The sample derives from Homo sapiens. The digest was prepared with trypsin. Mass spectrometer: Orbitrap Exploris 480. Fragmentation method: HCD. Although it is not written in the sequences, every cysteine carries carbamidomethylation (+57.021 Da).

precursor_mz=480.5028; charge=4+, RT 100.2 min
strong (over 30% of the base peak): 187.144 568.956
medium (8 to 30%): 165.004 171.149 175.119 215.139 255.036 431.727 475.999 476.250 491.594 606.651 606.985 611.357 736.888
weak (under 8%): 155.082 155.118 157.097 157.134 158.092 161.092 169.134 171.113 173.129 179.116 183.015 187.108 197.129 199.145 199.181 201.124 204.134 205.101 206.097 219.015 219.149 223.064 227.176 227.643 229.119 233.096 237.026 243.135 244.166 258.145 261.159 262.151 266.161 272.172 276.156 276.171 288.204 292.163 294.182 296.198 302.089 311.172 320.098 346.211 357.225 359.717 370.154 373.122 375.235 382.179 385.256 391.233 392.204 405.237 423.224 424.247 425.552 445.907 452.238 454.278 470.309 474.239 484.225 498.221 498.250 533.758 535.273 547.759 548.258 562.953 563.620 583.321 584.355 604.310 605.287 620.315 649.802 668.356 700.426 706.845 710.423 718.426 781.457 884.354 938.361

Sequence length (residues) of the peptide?
A total of 17 residues.

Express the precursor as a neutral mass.
Computed: 1917.982 Da. Method: (m/z − 1.00728) × 4.

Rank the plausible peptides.
TITMHKDSTGHVGFIFK
Reliability: 99%
Other contenders: -

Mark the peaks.
internal-VG = 157.10, a(2) = 187.14, b(2)-H2O = 197.13, y(3)++ = 204.13, internal-TM-CO = 205.10, b(2) = 215.14, internal-TM = 233.10, internal-FI = 261.16, internal-HK = 266.16, y(2)-H2O = 276.17, y(2) = 294.18, internal-TMH = 370.15, y(7)++ = 424.25, y(12)+++ = 445.91, p-H2O++++ = 476.00, p-NH3++++ = 476.25, y(13)+++ = 491.59, internal-TMHK = 498.25, y(14)+++ = 535.27, y(15)+++ = 568.96, y(11)++ = 604.31, b(11)++ = 605.29, y(16)+++ = 606.65, y(16)+++ isotope = 606.99, y(5) = 611.36, y(12)++ = 668.36, y(6) = 710.42, y(13)++ = 736.89